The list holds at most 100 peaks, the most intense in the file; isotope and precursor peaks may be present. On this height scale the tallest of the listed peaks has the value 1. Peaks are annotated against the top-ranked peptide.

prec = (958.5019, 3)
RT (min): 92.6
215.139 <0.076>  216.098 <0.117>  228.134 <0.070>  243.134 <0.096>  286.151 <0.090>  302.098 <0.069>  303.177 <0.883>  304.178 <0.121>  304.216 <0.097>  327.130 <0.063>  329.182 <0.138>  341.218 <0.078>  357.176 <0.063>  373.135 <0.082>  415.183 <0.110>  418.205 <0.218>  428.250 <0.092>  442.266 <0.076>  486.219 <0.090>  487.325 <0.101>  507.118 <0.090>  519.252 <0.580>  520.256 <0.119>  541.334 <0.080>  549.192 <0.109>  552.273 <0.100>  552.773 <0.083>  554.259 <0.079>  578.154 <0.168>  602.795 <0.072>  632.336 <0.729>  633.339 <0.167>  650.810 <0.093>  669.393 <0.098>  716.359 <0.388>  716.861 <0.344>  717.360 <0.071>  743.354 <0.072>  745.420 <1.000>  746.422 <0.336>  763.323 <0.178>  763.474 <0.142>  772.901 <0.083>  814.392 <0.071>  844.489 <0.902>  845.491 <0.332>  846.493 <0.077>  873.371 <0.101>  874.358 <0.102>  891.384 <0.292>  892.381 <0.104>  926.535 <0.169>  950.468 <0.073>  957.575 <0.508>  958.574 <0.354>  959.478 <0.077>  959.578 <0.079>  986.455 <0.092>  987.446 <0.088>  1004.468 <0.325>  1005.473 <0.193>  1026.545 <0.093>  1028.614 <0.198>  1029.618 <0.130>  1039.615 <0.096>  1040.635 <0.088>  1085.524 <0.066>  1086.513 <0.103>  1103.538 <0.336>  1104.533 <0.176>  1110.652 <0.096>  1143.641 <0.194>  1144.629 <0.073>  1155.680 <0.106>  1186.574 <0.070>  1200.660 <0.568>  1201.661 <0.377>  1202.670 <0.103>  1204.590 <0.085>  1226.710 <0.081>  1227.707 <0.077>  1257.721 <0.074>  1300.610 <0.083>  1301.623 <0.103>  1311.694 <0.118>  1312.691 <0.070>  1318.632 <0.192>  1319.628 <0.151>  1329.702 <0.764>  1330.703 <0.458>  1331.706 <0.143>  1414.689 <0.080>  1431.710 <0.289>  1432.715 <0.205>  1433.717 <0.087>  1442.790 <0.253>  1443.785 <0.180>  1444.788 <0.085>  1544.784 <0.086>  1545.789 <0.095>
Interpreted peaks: 303.18 y2 +QR | 418.21 y3 +D | 519.25 y4 +T | 632.34 y5 +L | 745.42 y6 +I | 844.49 y7 +V | 1028.61 y9 +AL | 1143.64 y10 +D | 1200.66 y11 +G | 1329.70 y12 +E | 1442.79 y13 +I | 549.19 b5 | 763.32 b7 +TL | 891.38 b9 +GA | 1004.47 b10 +L | 1103.54 b11 +V | 1204.59 b12 +T | 1318.63 b13 +N | 1431.71 b14 +L | 1544.78 b15 +I | 286.15 y2-NH3 | 1311.69 y12-H2O | 873.37 b9-H2O | 874.36 b9-NH3 | 986.46 b10-H2O | 987.45 b10-NH3 | 1085.52 b11-H2O | 1086.51 b11-NH3 | 1186.57 b12-H2O | 1300.61 b13-H2O | 1414.69 b14-NH3 | 215.14 internal TL | 216.10 internal TN | 228.13 internal NL | 243.13 internal IE | 302.10 internal EGD | 329.18 internal TNL | 341.22 internal NLI | 357.18 internal GDAL | 373.14 internal EGDA | 415.18 internal IEGD | 428.25 internal LVTN | 442.27 internal TNLI | 304.18 y2 isotope | 520.26 y4 isotope | 633.34 y5 isotope | 746.42 y6 isotope | 845.49 y7 isotope | 846.49 y7 2nd isotope | 892.38 b9 isotope | 1005.47 b10 isotope | 1029.62 y9 isotope | 1104.53 b11 isotope | 1201.66 y11 isotope | 1202.67 y11 2nd isotope | 1301.62 b13-H2O isotope | 1312.69 y12-H2O isotope | 1319.63 b13 isotope | 1330.70 y12 isotope | 1331.71 y12 2nd isotope | 1432.72 b14 isotope | 1433.72 b14 2nd isotope | 1443.79 y13 isotope | 1444.79 y13 2nd isotope | 1545.79 b15 isotope
Assignment: FGDNDTLGALVTNLIEGDALVILTDQR
Assignment confidence: confident, 99%
Modifications: none
Chemical formula: C125H205N33O44
Calculated monoisotopic mass: 2872.4818 Da
Precursor error: +0.7 ppm
Matched intensity: 76%
Species: Cupriavidus necator

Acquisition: Organism: Cupriavidus necator H16. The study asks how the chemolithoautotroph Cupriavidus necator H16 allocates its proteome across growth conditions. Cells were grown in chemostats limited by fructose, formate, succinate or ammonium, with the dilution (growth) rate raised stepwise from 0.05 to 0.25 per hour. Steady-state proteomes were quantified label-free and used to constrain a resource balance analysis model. Sample details: strain: H16 (DSM 428); genome: GCA_000009285.2; material: whole cells; setting: chemostat steady state; medium: minimal medium, ammonium limitation (fructose carbon source); dilution rate: 0.20 per hour. Proteins were subjected to digestion with trypsin. The peptide ions were fragmented by HCD; the mass spectrometer was Q Exactive HF.